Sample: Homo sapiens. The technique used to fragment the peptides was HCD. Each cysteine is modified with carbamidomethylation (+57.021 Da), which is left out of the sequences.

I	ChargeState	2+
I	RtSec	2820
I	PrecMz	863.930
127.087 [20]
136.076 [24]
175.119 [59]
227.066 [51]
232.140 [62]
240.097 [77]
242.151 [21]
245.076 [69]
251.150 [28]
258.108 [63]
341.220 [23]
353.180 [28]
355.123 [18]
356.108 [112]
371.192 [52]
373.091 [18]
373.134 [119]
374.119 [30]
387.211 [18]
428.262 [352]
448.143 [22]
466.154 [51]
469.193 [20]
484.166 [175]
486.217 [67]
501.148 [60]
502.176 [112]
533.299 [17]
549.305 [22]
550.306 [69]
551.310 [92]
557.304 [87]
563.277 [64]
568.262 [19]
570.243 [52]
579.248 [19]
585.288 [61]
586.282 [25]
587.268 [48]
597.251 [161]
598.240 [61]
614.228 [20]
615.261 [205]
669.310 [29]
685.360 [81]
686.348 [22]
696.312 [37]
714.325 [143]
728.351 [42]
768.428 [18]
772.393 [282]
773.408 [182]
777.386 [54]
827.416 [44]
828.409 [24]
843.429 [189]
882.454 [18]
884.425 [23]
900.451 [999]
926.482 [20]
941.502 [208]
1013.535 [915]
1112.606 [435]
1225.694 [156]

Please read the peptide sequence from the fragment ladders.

The precursor, m/z 863.930 with charge state 2+, has neutral mass 1725.845 Da.

y ions, from the C-terminus, starting at water plus a proton (19.018):
y1 175.119: +156.101 = R
y2 232.140: +57.021 = G
y4 428.262: +196.122 = a gap that may be P + V (this step gives no order)
y5 557.304: +129.042 = E
y6 685.360: +128.056 = Q
y7 772.393: +87.033 = S
y8 843.429: +71.036 = A
y9 900.451: +57.022 = G
y10 1013.535: +113.084 = L/I
y11 1112.606: +99.071 = V
y12 1225.694: +113.088 = L/I
End of the y ladder to MH+: 501.16 = residues left unassigned

b ions: N-terminus first, starting mass one proton (1.007):
b2 245.076: +244.069 = a gap that may be D + E, or M(+15.99) + P (this step gives no order)
b3 374.119: +129.043 = E
b4 502.176: +128.057 = Q
b5 615.261: +113.085 = L/I
b6 714.325: +99.064 = V
b7 827.416: +113.091 = L/I

Partial sequence: [gap 244.069]EQLVLGASQE[gap 196.122]GR. L is written for L/I.

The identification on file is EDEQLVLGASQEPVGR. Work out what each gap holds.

244.069 = ED (calculated 244.070)
196.122 = PV (calculated 196.121)
Whole peptide: calculated 1725.853 Da, measured 1725.845.

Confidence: 0.99
Fragment annotation:
y9	900.451
y10	1013.535
y11	1112.606
y4	428.262
y7	772.393
b5	615.261
y8	843.429
b4-18	484.166
b5-18	597.251
y12	1225.694
b6	714.325
internal DEQ	373.134
b3-18	356.108
b4	502.176
y5	557.304
y6	685.360
internal EQ-18	240.097
b2	245.076
internal DEQL	486.217
internal EQ	258.108
y2	232.140
b5-17	598.240
y1	175.119
internal EQL	371.192
b2-18	227.066
a5	587.268
b7	827.416
b6-18	696.312
b3	374.119
internal EQL-18	353.180
internal QLV	341.220
internal QL	242.151
internal DEQ-18	355.123